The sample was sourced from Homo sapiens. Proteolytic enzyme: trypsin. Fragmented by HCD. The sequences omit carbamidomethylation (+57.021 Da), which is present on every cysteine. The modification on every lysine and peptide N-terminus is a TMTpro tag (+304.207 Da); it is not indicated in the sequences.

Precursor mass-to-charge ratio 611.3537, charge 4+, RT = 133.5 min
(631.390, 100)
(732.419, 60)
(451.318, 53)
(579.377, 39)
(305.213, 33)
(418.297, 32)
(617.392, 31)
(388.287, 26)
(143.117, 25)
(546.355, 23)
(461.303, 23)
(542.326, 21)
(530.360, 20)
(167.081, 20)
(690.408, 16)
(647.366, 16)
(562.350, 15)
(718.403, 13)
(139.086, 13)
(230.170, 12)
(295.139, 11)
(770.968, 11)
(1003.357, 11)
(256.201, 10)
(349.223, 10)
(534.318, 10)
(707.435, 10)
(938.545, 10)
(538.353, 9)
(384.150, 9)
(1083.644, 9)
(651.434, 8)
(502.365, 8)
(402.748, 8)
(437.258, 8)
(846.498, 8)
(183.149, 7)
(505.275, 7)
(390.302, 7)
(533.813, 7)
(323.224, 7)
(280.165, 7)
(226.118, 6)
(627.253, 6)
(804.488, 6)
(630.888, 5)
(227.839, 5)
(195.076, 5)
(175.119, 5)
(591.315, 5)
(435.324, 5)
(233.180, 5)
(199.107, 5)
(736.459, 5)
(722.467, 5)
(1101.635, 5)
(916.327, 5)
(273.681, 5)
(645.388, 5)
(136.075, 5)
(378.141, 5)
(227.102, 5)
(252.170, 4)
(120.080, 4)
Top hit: LQADPKPIS(+79.97)PQQK (99%)
Matched intensity: 60%
Bonds covered: 10 of 12
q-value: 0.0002
Source protein: Protein cordon-bleu (COBL, O75128)
Residues: 807-819
Taxon: Homo sapiens
Neutral mass: 2441.386 Da
Order not fixed by the main ion series: P5-K6, P7-I8
Fragment matches: int. PQ 226.12, tag ion 305.21, int. PIS(+79.97) 378.14, a1 390.30, y4++ 402.75, b1 418.30, y5-H3PO4++ 437.26, y1 451.32, int. PK-CO 502.37, int. PK 530.36, y7-H3PO4++ 542.33, b2 546.36, y2-NH3 562.35, y2 579.38, y7++ 591.32, b3 617.39, b6++ 631.39, int. DPK 645.39, y3-NH3 690.41, y3 707.44, b4 732.42, b8++ 736.46, b9-H3PO4++ 770.97, y4 804.49, y7-H3PO4 1083.64